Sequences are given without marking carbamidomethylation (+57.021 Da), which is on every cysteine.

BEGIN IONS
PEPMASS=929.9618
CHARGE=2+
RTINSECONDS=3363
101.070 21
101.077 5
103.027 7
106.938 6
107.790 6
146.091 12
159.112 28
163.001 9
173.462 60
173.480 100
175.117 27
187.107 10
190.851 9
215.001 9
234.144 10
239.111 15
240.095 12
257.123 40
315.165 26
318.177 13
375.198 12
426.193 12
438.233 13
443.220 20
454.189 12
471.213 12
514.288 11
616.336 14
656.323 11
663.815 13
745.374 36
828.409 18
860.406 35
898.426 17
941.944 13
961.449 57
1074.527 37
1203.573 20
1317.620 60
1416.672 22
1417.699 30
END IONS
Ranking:
1. SVQQVDQLTN[+0.9840]ELQAER 99%
Mods: deamidation on N10
Formula: C76H127N23O31
Precursor mass error: +1.2 ppm
Intensity explained: 54%
Backbone bonds with an ion: 11 of 15
Protein: Myosin-11-like isoform X1 (ROHU_015601, A0A498NNZ3)
Residues: 1638-1653
Neutral mass: 1857.909 Da
Assigned peaks:
101.070 immonium Q
159.112 a2
175.117 y1
187.107 b2
257.123 int. QQ
315.165 b3
375.198 y3
426.193 b4-NH3
443.220 b4
471.213 int. QQVD
616.336 y5
745.374 y6
828.409 y14-NH3^2
860.406 y7
961.449 y8
1074.527 y9
1317.620 y11
1416.672 y12

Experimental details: Taxonomy: Labeo rohita. Conditions of this sample: material: intestine tissue; treatment: vehicle (PBS injection); time: 48 hours post infection. The digesting enzyme was trypsin. Measured on Orbitrap Fusion (HCD).